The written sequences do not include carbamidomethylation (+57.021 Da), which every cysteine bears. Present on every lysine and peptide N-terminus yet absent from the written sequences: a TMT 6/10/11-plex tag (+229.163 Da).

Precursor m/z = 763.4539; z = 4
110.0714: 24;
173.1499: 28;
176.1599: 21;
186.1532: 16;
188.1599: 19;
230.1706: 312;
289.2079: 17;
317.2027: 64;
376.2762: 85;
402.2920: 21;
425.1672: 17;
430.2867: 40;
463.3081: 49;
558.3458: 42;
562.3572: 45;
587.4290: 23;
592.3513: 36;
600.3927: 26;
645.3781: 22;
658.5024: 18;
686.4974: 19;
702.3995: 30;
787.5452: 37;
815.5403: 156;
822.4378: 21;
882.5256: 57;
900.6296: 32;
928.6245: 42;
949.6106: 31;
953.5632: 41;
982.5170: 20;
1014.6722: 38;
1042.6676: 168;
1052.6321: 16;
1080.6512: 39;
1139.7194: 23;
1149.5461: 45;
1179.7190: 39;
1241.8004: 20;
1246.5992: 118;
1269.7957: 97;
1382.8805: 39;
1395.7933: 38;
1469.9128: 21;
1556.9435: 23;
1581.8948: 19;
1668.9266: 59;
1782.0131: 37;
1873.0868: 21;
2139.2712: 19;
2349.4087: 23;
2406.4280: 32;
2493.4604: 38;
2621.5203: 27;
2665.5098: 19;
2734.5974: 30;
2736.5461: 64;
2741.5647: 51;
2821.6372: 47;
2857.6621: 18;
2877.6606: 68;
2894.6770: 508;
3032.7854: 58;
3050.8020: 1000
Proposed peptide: SIQSGPLKISSVSEVMKESK
Chance of being right: 99%
Runners-up: nothing close
Molecular formula: C123[13C]16H240N28[15N]4O40S | Monoisotopic mass: 3049.7868 Da | Precursor error: -0.1 ppm | Explained intensity: 55% | Bond coverage: 17 of 19 | Source protein: MICOS complex subunit MIC60 (IMMT, Q16891) | Species: Homo sapiens | Stretches of unproven order: P6-L7, S13-E14
Assignments:
110.0714: 24 [unknown];
173.1499: 28 [unknown];
176.1599: 21 [unknown];
186.1532: 16 [unknown];
188.1599: 19 [unknown];
230.1706: 312 [intact tag];
289.2079: 17 [a(1)];
317.2027: 64 [b(1)];
376.2762: 85 [y(1)];
402.2920: 21 [a(2)];
425.1672: 17 [unknown];
430.2867: 40 [b(2)];
463.3081: 49 [y(2)];
558.3458: 42 [b(3)];
562.3572: 45 [unknown];
587.4290: 23 [unknown];
592.3513: 36 [y(3)];
600.3927: 26 [unknown];
645.3781: 22 [b(4)];
658.5024: 18 [unknown];
686.4974: 19 [unknown];
702.3995: 30 [b(5)];
787.5452: 37 [unknown];
815.5403: 156 [unknown];
822.4378: 21 [unknown];
882.5256: 57 [unknown];
900.6296: 32 [unknown];
928.6245: 42 [unknown];
949.6106: 31 [y(4)];
953.5632: 41 [unknown];
982.5170: 20 [unknown];
1014.6722: 38 [unknown];
1042.6676: 168 [unknown];
1052.6321: 16 [unknown];
1080.6512: 39 [y(5)];
1139.7194: 23 [unknown];
1149.5461: 45 [unknown];
1179.7190: 39 [y(6)];
1241.8004: 20 [a(8)];
1246.5992: 118 [unknown];
1269.7957: 97 [b(8)];
1382.8805: 39 [b(9)];
1395.7933: 38 [y(8)];
1469.9128: 21 [b(10)];
1556.9435: 23 [b(11)];
1581.8948: 19 [y(10)];
1668.9266: 59 [y(11)];
1782.0131: 37 [y(12)];
1873.0868: 21 [unknown];
2139.2712: 19 [y(13)];
2349.4087: 23 [y(15)];
2406.4280: 32 [y(16)];
2493.4604: 38 [y(17)];
2621.5203: 27 [y(18)];
2665.5098: 19 [unknown];
2734.5974: 30 [y(19)];
2736.5461: 64 [unknown];
2741.5647: 51 [unknown];
2821.6372: 47 [unknown];
2857.6621: 18 [unknown];
2877.6606: 68 [unknown];
2894.6770: 508 [unknown];
3032.7854: 58 [unknown];
3050.8020: 1000 [precursor]

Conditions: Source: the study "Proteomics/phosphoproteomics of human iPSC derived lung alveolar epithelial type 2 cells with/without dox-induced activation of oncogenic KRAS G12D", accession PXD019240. Organism of origin: Homo sapiens. Sample conditions: strain: iPSC line with NKX2-1 GFP and SFTPC tdTomato reporters; material: iPSC-derived alveolar epithelial type 2 cells; genotype: doxycycline-inducible KRAS G12D in AAVS1; extract: whole proteome; tmt mix: doxycycline vs vehicle. The digest was prepared with trypsin. The mass spectrometer used for acquisition was Q Exactive HF-X. Where isotope peaks gave a fragment's charge, it was converted to its singly charged m/z.